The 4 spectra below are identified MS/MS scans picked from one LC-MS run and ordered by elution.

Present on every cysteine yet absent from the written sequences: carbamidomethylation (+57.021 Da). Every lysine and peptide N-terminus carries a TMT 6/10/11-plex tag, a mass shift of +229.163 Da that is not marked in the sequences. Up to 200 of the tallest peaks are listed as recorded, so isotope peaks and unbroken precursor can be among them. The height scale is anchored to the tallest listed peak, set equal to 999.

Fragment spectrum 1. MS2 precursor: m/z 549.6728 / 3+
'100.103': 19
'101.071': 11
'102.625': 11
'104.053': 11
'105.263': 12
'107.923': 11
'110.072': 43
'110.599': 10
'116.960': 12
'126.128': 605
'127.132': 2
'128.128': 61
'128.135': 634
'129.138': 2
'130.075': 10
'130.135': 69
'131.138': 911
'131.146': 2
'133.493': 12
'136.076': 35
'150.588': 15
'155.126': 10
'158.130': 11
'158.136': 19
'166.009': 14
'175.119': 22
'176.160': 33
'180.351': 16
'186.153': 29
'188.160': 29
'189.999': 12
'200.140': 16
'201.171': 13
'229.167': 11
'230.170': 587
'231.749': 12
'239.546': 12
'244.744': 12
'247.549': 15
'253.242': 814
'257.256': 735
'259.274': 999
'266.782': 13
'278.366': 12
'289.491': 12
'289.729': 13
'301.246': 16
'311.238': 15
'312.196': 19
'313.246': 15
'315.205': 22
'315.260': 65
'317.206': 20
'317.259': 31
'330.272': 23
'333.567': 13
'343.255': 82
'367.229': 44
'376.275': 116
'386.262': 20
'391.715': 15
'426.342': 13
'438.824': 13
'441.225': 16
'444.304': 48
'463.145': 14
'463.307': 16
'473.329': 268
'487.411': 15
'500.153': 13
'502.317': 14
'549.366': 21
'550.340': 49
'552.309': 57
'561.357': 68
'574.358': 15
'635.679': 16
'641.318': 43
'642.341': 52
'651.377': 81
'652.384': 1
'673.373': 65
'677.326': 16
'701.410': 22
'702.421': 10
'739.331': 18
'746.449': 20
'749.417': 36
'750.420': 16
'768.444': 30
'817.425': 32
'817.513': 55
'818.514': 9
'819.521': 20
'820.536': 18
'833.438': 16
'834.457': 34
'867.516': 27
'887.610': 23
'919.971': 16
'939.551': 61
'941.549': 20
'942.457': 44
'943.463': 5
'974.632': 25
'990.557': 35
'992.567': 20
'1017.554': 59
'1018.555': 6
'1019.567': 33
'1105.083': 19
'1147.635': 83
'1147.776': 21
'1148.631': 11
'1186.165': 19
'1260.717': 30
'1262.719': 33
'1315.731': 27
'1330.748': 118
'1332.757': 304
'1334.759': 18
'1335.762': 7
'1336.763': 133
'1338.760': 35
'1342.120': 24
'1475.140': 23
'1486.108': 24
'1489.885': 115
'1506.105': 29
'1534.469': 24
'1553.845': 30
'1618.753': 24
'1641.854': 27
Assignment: ITNDSGKPK (90%)
Formula: C64[13C]12H130N15[15N]3O21
Monoisotopic mass: 1645.9972 Da
Matched intensity: 39%
Cleavages seen: 7 of 8
Species: Mytilus galloprovincialis
Measured neutral mass: 1645.997 Da
Residues whose order the peaks leave open: N3-D4
Labelled peaks: 126.128: reporter ion; 127.132: reporter ion; 128.128: reporter ion; 128.135: reporter ion; 129.138: reporter ion; 130.135: reporter ion; 131.138: reporter ion; 131.146: reporter ion; 230.170: cleaved tag; 315.260: a1; 343.255: b1; 376.275: y1; 444.304: b2; 473.329: y2; 673.373: b4; 817.425: b6; 887.610: y4; 974.632: y5

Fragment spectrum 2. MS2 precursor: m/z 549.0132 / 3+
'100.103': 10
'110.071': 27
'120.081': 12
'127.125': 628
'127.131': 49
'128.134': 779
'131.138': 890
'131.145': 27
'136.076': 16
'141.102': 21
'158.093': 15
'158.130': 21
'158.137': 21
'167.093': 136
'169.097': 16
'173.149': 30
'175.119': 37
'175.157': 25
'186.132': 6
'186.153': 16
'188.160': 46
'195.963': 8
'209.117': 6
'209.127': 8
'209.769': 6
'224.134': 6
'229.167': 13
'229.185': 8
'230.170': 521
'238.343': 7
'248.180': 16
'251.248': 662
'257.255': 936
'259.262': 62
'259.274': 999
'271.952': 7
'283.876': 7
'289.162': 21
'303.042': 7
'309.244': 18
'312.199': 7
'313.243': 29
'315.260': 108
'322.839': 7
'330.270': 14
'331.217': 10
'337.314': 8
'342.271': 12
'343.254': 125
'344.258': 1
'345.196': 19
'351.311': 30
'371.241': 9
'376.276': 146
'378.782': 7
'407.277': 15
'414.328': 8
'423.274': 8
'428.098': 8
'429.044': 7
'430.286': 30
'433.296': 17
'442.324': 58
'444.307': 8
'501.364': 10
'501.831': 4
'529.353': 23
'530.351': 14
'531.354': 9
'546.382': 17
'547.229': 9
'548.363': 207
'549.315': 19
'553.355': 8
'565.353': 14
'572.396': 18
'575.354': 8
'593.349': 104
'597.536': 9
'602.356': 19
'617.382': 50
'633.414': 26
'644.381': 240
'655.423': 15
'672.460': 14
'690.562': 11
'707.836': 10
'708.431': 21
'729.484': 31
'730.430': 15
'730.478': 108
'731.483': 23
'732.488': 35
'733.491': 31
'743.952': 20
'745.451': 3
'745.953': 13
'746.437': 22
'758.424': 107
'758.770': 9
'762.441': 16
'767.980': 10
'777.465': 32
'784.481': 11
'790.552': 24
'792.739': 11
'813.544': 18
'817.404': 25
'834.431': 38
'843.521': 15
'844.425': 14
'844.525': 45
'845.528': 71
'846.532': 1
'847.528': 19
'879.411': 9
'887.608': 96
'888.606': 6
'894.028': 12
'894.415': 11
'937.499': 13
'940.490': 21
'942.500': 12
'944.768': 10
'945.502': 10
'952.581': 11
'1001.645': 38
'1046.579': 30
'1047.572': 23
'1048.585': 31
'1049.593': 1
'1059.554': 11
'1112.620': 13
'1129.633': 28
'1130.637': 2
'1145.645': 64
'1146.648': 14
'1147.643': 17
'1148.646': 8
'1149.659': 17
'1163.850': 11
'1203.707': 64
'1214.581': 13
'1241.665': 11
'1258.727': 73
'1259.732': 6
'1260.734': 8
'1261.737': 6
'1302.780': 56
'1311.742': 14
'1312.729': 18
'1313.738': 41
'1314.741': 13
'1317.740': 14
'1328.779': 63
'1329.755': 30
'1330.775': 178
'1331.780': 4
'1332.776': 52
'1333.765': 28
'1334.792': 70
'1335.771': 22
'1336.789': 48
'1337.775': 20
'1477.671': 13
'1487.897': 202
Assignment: IVSDNPGKK (99%)
Formula: C65[13C]12H132N15[15N]3O20
Monoisotopic mass: 1644.0179 Da
Matched intensity: 41%
Cleavages seen: 7 of 8
Species: Mytilus galloprovincialis
Measured neutral mass: 1644.018 Da
Residues whose order the peaks leave open: G7-K8
Labelled peaks: 127.125: reporter ion; 127.131: reporter ion; 128.134: reporter ion; 131.138: reporter ion; 131.145: reporter ion; 230.170: cleaved tag; 315.260: a1; 343.254: b1; 344.258: b1 13C; 376.276: y1; 414.328: a2; 442.324: b2; 444.307: y4^2; 501.364: a3; 529.353: b3; 593.349: y7-H2O^2; 602.356: y7^2; 644.381: b4; 730.430: a5; 758.424: b5; 790.552: y3; 887.608: y4; 888.606: y4 13C; 1001.645: y5; 1203.707: y7; 1302.780: y8

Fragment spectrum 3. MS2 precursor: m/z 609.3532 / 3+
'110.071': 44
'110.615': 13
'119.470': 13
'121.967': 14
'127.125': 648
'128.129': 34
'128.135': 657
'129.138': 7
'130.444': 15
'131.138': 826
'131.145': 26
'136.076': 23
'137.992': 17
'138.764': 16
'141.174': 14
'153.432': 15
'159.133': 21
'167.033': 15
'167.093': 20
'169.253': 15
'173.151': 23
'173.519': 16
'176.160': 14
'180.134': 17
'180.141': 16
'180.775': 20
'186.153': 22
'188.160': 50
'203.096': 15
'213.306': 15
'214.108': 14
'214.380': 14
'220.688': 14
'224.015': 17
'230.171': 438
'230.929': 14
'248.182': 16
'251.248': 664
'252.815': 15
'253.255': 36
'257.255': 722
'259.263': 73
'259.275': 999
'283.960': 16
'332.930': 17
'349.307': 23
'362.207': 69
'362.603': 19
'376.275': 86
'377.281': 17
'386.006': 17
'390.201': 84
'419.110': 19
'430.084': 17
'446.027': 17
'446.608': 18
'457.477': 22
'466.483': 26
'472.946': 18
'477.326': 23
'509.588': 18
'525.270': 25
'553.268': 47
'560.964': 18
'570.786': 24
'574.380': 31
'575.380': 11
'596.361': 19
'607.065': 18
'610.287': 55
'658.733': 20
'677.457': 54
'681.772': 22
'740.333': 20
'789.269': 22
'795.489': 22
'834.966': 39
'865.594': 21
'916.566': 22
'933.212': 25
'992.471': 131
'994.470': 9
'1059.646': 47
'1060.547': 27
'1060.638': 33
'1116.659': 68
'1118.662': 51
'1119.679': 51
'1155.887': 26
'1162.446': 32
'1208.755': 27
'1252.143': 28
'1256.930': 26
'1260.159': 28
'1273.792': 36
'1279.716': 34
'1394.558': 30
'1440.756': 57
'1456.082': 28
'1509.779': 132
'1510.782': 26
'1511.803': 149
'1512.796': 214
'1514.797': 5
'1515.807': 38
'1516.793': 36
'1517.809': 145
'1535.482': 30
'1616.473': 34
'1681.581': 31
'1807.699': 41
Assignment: CYGPGLDKTK (90%)
Formula: C73[13C]12H139N16[15N]3O22S
Monoisotopic mass: 1825.0376 Da
Matched intensity: 38%
Cleavages seen: 5 of 9
Species: Mytilus galloprovincialis
Measured neutral mass: 1825.038 Da
Residues whose order the peaks leave open: G3-D7
Labelled peaks: 127.125: reporter ion; 128.129: reporter ion; 128.135: reporter ion; 129.138: reporter ion; 131.138: reporter ion; 131.145: reporter ion; 136.076: Y immonium; 230.171: cleaved tag; 362.207: a1; 376.275: y1; 377.281: y1 13C; 390.201: b1; 477.326: y2; 525.270: a2; 553.268: b2; 992.471: b7; 1273.792: y8

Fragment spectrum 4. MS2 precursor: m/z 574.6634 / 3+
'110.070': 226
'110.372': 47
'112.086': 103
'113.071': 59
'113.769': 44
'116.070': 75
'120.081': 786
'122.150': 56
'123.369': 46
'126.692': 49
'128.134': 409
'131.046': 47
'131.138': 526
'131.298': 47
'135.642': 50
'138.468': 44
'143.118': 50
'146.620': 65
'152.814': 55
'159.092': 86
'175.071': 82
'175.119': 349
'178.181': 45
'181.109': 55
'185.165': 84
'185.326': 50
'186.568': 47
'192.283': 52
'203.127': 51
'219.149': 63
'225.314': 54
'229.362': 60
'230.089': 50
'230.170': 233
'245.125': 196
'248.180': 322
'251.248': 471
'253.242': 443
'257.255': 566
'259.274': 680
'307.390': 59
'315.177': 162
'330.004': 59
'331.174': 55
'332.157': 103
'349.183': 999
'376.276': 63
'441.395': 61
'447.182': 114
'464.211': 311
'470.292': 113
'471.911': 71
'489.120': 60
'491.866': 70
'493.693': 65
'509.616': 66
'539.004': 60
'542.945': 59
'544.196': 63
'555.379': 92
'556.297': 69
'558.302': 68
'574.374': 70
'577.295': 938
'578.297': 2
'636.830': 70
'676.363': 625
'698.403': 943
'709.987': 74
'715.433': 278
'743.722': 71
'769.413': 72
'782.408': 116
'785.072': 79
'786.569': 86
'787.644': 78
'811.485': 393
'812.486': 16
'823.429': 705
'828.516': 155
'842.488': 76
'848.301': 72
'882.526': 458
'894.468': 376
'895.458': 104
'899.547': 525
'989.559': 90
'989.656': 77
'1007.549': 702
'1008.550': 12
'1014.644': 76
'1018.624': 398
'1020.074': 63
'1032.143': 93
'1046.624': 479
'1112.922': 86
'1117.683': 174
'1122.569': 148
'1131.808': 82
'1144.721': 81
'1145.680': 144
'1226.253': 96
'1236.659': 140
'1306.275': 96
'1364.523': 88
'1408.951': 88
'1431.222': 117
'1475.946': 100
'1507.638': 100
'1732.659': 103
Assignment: TRIDLAFVIDSSR (99%)
Formula: C73[13C]4H129N20[15N]O23
Monoisotopic mass: 1720.9675 Da
Matched intensity: 59%
Cleavages seen: 9 of 12
Species: Mytilus galloprovincialis
Measured neutral mass: 1720.968 Da
Residues whose order the peaks leave open: T1-I3
Labelled peaks: 112.086: R-NH3 immonium; 120.081: F immonium; 128.134: reporter ion; 131.138: reporter ion; 175.071: internal-SS; 175.119: y1; 230.170: cleaved tag; 245.125: y2-NH3; 331.174: y3-H2O; 332.157: y3-NH3; 349.183: y3; 447.182: y4-NH3; 464.211: y4; 470.292: b2-NH3; 577.295: y5; 578.297: y5 13C; 676.363: y6; 698.403: b4-NH3; 715.433: b4; 811.485: b5-NH3; 812.486: b5-NH3 13C; 823.429: y7; 828.516: b5; 882.526: b6-NH3; 894.468: y8; 899.547: b6; 1007.549: y9; 1008.550: y9 13C; 1018.624: a7; 1046.624: b7; 1122.569: y10; 1145.680: b8

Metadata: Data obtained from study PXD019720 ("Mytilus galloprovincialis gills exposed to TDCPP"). Species sampled: Mytilus galloprovincialis. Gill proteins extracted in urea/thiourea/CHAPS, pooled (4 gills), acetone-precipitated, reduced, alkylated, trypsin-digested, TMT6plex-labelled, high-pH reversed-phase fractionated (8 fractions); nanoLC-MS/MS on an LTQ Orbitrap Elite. The protein sample was treated with trypsin for digestion. These spectra were measured on LTQ Orbitrap Elite.